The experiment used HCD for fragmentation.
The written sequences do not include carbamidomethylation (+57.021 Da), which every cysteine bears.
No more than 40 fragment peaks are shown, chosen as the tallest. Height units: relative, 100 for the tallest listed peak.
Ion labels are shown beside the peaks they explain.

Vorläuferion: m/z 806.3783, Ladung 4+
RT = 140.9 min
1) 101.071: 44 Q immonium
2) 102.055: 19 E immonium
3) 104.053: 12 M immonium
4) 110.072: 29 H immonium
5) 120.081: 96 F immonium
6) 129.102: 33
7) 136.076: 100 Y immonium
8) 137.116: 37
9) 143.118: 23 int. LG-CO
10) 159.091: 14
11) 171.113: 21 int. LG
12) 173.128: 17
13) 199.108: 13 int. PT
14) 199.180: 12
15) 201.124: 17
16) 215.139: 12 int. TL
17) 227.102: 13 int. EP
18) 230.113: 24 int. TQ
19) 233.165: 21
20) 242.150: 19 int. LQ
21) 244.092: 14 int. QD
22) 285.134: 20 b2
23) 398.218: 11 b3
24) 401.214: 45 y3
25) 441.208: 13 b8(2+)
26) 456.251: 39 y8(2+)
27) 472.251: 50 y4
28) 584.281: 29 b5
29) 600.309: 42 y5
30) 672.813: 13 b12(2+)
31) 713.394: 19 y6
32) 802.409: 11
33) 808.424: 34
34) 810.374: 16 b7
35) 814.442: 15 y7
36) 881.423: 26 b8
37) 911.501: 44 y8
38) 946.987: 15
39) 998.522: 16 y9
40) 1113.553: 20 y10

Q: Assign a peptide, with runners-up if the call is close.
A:
* FHLGEPEASTQFMTQNYQDSPTLQAPRE	secure, 99%

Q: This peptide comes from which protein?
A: Phosphatidylethanolamine-binding protein 4 (PEBP4, Q96S96), residues 184 to 211.

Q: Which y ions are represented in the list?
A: y3, y4, y5, y6, y7, y8, y9 and y10.

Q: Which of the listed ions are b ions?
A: b2, b3, b5, b7, b8 and b12.

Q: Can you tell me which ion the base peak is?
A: m/z 136.076 corresponds to Y immonium, i.e. the immonium ion of tyrosine.